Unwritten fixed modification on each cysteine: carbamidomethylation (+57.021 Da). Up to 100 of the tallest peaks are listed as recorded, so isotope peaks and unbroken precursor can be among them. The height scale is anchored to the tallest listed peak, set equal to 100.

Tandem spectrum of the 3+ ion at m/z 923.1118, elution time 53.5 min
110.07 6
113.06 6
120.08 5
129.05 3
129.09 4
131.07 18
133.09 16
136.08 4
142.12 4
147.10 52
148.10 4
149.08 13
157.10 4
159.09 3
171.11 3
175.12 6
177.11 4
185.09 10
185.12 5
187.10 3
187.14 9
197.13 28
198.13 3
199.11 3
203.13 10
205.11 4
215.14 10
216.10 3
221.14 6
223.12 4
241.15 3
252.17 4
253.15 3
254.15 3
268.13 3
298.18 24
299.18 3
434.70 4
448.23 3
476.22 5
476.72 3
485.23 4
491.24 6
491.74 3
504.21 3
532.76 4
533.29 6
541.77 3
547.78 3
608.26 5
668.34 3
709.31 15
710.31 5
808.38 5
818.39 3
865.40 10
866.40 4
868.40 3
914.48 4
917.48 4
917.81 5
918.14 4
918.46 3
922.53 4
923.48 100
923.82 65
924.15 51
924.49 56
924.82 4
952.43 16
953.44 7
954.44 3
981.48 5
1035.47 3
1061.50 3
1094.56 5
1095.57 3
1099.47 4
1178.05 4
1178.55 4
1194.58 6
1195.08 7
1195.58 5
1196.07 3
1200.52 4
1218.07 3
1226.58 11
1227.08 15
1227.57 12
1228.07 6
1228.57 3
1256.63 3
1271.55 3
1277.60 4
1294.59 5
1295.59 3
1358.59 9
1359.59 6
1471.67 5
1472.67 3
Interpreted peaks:
* 175.12 = y1 +R
* 448.23 = y3 +CL
* 608.26 = y4 +C
* 709.31 = y5 +T
* 808.38 = y6 +V
* 865.40 = y7 +G
* 952.43 = y8 +S
* 1099.47 = y9 +M[+15.9949]
* 1200.52 = y10 +T
* 1271.55 = y11 +A
* 1358.59 = y12 +S
* 1471.67 = y13 +I
* 1178.05 = y21^2
* 1226.58 = y22^2 +P
* 215.14 = b2 +LT
* 1035.47 = y9-64
* 1294.59 = y12-64
* 1194.58 = y22-64^2
* 1218.07 = y22-17^2
* 197.13 = b2-18
* 298.18 = b3-18
* 187.14 = a2
* 504.21 = internal PSFGD
* 110.07 = Imm-H
* 120.08 = Imm-F
* 198.13 = b2-18 isotope
* 299.18 = b3-18 isotope
* 710.31 = y5 isotope
* 866.40 = y7 isotope
* 953.44 = y8 isotope
* 954.44 = y8 2nd isotope
* 1178.55 = y21^2 isotope
* 1195.08 = y22-64^2 isotope
* 1195.58 = y22-64^2 2nd isotope
* 1196.07 = y22-64^2 3rd isotope
* 1227.08 = y22^2 isotope
* 1227.57 = y22^2 2nd isotope
* 1228.07 = y22^2 3rd isotope
* 1295.59 = y12-64 isotope
* 1359.59 = y12 isotope
* 1472.67 = y13 isotope
Candidates: {"LTTPSFGDLNHLISATM[+15.9949]SGVTCCLR": "99%"}
Mods: oxidation on M17
Elemental formula: C116H191N33O39S3
Calculated mass: 2766.3139 Da
Bonds covered: 15 of 24

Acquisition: The sample was sourced from Arabidopsis thaliana. Protease: trypsin. Fragment spectra were generated by HCD and measured on LTQ.